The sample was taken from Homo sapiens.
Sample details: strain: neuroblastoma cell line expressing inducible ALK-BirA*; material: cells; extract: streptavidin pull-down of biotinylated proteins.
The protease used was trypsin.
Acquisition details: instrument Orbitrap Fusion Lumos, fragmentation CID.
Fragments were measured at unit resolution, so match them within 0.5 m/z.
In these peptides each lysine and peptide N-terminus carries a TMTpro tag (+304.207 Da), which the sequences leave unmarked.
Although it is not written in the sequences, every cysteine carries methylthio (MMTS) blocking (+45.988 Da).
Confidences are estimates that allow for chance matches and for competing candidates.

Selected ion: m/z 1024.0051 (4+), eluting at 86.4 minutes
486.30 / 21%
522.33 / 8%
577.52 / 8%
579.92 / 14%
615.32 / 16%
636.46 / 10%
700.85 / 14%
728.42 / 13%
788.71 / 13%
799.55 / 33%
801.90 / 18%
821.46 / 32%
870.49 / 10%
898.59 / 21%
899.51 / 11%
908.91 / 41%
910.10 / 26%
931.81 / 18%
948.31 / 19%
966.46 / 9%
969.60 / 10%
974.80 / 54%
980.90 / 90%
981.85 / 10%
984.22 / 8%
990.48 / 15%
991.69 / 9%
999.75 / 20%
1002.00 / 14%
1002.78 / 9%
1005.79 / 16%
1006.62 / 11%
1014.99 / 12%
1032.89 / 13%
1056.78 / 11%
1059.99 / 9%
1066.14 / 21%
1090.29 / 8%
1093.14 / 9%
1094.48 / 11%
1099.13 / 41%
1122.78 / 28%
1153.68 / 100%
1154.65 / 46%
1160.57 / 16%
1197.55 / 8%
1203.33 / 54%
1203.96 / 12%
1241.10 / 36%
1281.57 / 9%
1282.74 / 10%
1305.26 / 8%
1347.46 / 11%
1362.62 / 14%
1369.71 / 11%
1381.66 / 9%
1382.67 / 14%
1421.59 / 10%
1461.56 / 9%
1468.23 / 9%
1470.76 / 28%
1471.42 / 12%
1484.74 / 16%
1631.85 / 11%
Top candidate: SHDDGNIDLESDS(+79.97)FLKFDSEPSAVALELPTR
ID confidence: 85%
Not ruled out: SHDDGNIDLES(+79.97)DSFLKFDSEPSAVALELPTR (confidence 10%)
The site of the modification is ambiguous.
Modifications: phosphorylation on S13
Formula: C163[13C]14H277N40[15N]4O64P
Monoisotopic mass: 4091.9862 Da
Precursor error: +1.2 ppm
Explained intensity: 65%
Cleavages seen: 18 of 30
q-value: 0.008
Organism: Homo sapiens
Neutral mass: 4091.991 Da
Fragment matches, assuming the first: 486.30 = y4; 615.32 = y5; 728.42 = y6; 799.55 = y7; 898.59 = y8; 969.60 = y9; 1153.68 = y11; 577.52 = y11++; 1282.74 = y12; 1369.71 = y13; 1484.74 = y14; 1631.85 = y15; 1032.89 = y16++; 1347.46 = y21++; 1468.23 = y23++; 522.33 = b7++; 579.92 = b8++; 636.46 = b9++; 700.85 = b10++; 801.90 = b12++; 821.46 = b16+++; 1305.26 = b17++; 1099.13 = b24+++; 1160.57 = b26+++; 1203.33 = b27+++; 1241.10 = b28+++; 1382.67 = b10-H2O; 966.46 = b15-H3PO4++; 1090.29 = b25-H3PO4+++; 908.91 = b18+++ or y22-H3PO4+++; 980.90 = b20+++ or b21-H3PO4+++; 1362.62 = b18++ or y22-H3PO4++; 999.75 = precursor-H3PO4++++; 899.51 = y8 iso1; 1154.65 = y11 iso1